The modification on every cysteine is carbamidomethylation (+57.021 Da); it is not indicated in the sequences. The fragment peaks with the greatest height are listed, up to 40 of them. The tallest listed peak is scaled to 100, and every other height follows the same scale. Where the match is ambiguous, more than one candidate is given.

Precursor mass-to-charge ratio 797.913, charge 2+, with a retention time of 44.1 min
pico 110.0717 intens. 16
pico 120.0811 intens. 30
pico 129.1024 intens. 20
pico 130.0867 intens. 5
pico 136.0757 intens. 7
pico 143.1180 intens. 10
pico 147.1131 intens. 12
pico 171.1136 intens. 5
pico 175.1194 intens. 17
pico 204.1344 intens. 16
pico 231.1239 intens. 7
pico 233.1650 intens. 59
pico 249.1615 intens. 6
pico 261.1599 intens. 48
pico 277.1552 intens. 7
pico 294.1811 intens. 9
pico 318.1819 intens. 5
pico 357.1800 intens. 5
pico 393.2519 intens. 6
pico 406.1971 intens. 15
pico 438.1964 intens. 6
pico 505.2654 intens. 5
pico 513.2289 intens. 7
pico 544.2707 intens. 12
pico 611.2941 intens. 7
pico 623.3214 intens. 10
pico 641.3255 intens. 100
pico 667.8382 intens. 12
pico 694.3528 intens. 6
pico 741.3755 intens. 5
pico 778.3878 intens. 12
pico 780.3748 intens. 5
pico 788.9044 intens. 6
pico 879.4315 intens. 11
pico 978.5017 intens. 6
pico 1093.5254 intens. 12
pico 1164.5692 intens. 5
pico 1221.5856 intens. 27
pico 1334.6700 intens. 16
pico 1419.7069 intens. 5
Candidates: {"IFLGADVTHPPAGDGK": "near certain, 99%"}
PTMs: none
Elemental formula: C72H111N19O22
Theoretical neutral mass: 1593.8151 Da
Bond coverage: 12 of 15
Order not fixed by the main ion series: P11-D14
Ions assigned: 110.0717 (immonium H), 120.0811 (immonium F), 129.1024 (y1-H2O), 130.0867 (y1-NH3), 143.1180 (internal LG-CO), 147.1131 (y1), 171.1136 (internal LG), 204.1344 (y2), 233.1650 (a2), 261.1599 (b2), 318.1819 (internal FLG), 357.1800 (internal LGAD), 438.1964 (internal PPAGD), 544.2707 (y6), 611.2941 (y13 2+), 623.3214 (y7-H2O), 641.3255 (y7), 667.8382 (y14 2+), 741.3755 (y15 2+), 778.3878 (y8), 788.9044 (precursor-H2O 2+), 879.4315 (y9), 978.5017 (y10), 1093.5254 (y11), 1164.5692 (y12), 1221.5856 (y13), 1334.6700 (y14)

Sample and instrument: The sample under study is from Homo sapiens. Experimental condition: material: liver tissue; method: LC-MS/MS, Q Exactive HF. Fragmentation mode: HCD.